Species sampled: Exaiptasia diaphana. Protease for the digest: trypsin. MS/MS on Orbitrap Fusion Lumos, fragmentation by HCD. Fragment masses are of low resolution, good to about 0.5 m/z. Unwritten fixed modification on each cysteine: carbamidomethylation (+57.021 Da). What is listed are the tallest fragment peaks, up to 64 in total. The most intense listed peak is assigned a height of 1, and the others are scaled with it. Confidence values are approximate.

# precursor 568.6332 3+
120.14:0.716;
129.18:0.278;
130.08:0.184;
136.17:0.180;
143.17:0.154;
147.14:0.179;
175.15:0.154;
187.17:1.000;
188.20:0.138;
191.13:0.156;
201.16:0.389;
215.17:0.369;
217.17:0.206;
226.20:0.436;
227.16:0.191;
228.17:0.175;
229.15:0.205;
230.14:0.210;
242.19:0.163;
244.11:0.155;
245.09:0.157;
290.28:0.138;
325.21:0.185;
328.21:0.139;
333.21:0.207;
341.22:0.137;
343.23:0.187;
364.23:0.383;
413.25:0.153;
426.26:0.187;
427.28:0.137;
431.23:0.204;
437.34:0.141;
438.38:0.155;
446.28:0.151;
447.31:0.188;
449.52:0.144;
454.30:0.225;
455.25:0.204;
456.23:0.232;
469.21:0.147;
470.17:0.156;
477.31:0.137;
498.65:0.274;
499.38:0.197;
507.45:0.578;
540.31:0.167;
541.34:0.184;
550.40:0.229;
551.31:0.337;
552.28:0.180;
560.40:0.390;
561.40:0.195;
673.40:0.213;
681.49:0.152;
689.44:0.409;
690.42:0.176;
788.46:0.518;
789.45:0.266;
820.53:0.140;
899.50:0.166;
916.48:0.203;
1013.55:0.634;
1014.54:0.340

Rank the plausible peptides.
TITDFLPQVENIGEK
ID confidence: near certain, 99%

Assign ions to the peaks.
y1+ (147.14); y3+ (333.21); y4+ (446.28); y5+ (560.40); y6+ (689.44); y9+ (1013.55); y9++ (507.45); b2+ (215.17); b4+ (431.23); y1-H2O+ (129.18); b4-H2O+ (413.25); b6-H2O+ (673.40); a2+ (187.17); y7+ or b7+ (788.46); y8-NH3+ or b8-NH3+ (899.50); y8+ or b8+ (916.48); imm(F) (120.14); y6+ iso1 (690.42); y9+ iso1 (1014.54)

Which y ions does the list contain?
y1, y3, y4, y5, y6 and y9.

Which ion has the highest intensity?
It is a2+ at m/z 187.17: the first 2 residues (TI), charge 1+, minus CO.

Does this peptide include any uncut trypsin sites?
None were missed.

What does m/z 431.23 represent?
The identity of the m/z 431.23 peak is b4+: the first 4 residues (TITD), charge 1+.